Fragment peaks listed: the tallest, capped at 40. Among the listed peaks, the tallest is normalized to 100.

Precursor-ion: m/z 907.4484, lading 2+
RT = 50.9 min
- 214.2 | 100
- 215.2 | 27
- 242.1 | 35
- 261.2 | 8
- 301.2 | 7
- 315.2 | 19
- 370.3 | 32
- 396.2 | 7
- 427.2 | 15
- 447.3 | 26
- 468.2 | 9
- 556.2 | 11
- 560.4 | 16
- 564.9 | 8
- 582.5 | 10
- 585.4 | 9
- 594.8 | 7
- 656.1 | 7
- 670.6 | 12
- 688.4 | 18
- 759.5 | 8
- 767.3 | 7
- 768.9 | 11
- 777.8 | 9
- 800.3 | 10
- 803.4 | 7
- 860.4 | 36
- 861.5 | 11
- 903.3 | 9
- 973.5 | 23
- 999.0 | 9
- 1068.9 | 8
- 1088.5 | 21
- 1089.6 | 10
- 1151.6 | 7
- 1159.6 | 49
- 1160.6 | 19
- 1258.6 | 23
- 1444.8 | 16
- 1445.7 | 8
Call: [+57.0215]-ALQGEVADLGDQLGEGGK
Confidence in the match: 70%
Neutral mass: 1812.882 Da
Labelled peaks: 214.2 [a2]; 242.1 [b2]; 261.2 [y3]; 370.3 [b3]; 427.2 [b4]; 447.3 [y5]; 556.2 [b5]; 560.4 [y6]; 688.4 [y7]; 803.4 [y8]; 860.4 [y9]; 861.5 [y9 iso1]; 973.5 [y10]; 1088.5 [y11]; 1089.6 [y11 iso1]; 1159.6 [y12]; 1160.6 [y12 iso1]; 1258.6 [y13]; 1444.8 [y15]; 1445.7 [y15 iso1]

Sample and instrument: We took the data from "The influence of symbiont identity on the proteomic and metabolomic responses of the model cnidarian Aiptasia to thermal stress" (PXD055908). Species of origin: Exaiptasia diaphana. Conditions of this sample: material: host tissue fraction (symbionts removed). The protease here was trypsin. Mass spectrometer: Orbitrap Fusion Lumos. Fragmentation method: HCD. Fragment tolerance: 0.5 m/z.